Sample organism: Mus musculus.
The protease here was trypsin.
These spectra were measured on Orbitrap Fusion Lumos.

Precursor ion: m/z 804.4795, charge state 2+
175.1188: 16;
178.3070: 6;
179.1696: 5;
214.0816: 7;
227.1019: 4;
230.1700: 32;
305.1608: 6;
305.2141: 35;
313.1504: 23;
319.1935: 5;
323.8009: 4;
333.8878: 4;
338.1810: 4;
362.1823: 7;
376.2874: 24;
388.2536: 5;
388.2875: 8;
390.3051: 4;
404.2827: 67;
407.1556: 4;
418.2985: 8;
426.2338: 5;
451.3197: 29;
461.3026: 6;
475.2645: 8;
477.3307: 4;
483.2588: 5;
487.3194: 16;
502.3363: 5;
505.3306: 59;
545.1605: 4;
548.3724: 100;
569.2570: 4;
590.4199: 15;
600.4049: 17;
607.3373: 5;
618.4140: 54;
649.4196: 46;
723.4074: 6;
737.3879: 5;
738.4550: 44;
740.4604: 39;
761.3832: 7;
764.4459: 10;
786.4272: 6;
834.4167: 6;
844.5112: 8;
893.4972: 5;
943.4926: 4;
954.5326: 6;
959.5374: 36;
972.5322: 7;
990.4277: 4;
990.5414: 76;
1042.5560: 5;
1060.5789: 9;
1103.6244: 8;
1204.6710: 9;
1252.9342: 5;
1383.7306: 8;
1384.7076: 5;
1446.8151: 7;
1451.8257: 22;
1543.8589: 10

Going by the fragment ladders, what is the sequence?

Precursor: m/z 804.4795; charge: 2+; neutral mass: 1606.944 Da.

y fragments, read from the C-terminus, starting with one water and one proton (19.018):
y1 451.3197: +432.3019 = K(+304.21)
y2 548.3724: +97.0527 = P
y3 649.4196: +101.0472 = T
y4 764.4459: +115.0263 = D
y5 893.4972: +129.0513 = E
y6 990.5414: +97.0442 = P
y7 1103.6244: +113.0830 = L/I
y8 1204.6710: +101.0466 = T
Last y ion to whole peptide (MH+): 403.28 = V with the terminal +304.21

b ladder as read from the N-terminus, with a proton (1.007) as the base:
b1 404.2827: +403.2754 = V with the terminal +304.21
b2 505.3306: +101.0479 = T
b3 618.4140: +113.0834 = L/I
b5 844.5112: +226.0972 = a gap consistent with E + P
b6 959.5374: +115.0262 = D
b7 1060.5789: +101.0415 = T
Mass difference, last b ion to MH+ minus H2O: 529.36 = a gap consistent with K(+304.21) + P

Spectrum assigned to [TMTpro]-VTLPEDTPK[TMTpro] (calc. 1606.943 Da). These steps cannot tell L from I.

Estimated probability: 0.99
Ions assigned: 227.1019 int. PE, 305.2141 cleaved tag, 376.2874 a1, 404.2827 b1, 451.3197 y1, 477.3307 a2, 487.3194 b2-H2O, 505.3306 b2, 548.3724 y2, 590.4199 a3, 600.4049 b3-H2O, 618.4140 b3, 649.4196 y3, 764.4459 y4, 844.5112 b5, 893.4972 y5, 959.5374 b6, 972.5322 y6-H2O, 990.5414 y6, 1060.5789 b7, 1103.6244 y7, 1204.6710 y8